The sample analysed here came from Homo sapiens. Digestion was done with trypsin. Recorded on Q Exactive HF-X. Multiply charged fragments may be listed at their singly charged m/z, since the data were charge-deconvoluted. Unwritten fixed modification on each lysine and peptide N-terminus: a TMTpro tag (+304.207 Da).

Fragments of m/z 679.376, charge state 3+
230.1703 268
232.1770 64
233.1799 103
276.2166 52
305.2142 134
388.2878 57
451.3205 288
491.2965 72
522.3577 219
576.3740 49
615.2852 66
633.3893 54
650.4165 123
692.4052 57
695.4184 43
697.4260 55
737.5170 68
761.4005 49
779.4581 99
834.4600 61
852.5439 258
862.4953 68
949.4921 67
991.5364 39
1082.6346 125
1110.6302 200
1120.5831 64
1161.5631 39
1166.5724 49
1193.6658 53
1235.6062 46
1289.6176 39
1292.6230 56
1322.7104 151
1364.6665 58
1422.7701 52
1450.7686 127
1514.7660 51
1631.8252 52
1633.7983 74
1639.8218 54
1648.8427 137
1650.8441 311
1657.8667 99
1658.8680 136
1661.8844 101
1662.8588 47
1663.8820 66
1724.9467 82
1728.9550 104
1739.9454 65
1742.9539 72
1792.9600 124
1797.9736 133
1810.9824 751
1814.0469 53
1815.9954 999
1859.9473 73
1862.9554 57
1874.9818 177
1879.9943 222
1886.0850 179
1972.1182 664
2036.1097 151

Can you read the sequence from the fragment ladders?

Taking the precursor at m/z 679.376 with its charge of 3+, we get a neutral mass of 2035.106 Da.

y ions: C-terminus first, starting mass water plus a proton (19.018):
y1 451.3205: +432.3027 = K(+304.21)
y2 522.3577: +71.0372 = A
y3 650.4165: +128.0588 = Q
y4 779.4581: +129.0416 = E
The whole peptide (MH+) lies 1256.66 above the last y ion, matching a gap (residues unknown)

b series, N-terminal residue first, counted from a proton (1.007):
b1 737.5170: +736.5097 = K(+304.21) with the terminal +304.21
b2 852.5439: +115.0269 = D
b4 1110.6302: +258.0863 = tentatively E + E
b 1514.7660: +404.1358 = a gap (residues unknown)
Subtract the last b ion from the whole peptide (MH+, less water): 503.34 = tentatively A + K(+304.21), order unknown

The complement of y 779.4581 lies 147.03 from b 1110.6302: M(+15.99)

From these steps alone: KD[gap 258.0863]M[Oxidation]EQAK.

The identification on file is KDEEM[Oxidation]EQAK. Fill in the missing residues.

258.0863: EE, 258.085 by calculation
Total: 2035.108 Da calculated, 2035.106 Da from the precursor.

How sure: confident
What each peak is: 305.2142 -> whole tag | 451.3205 -> y(1) | 491.2965 -> b(3)²⁺ | 522.3577 -> y(2) | 633.3893 -> y(3)-NH3 | 650.4165 -> y(3) | 737.5170 -> b(1) | 779.4581 -> y(4) | 852.5439 -> b(2) | 862.4953 -> y(5)-CH4SO | 991.5364 -> y(6)-CH4SO | 1082.6346 -> a(4) | 1110.6302 -> b(4) | 1120.5831 -> y(7)-CH4SO | 1166.5724 -> y(7)-H2O | 1193.6658 -> b(5)-CH4SO | 1235.6062 -> y(8)-CH4SO | 1322.7104 -> b(6)-CH4SO | 1450.7686 -> b(7)-CH4SO | 1514.7660 -> b(7) | 2036.1097 -> precursor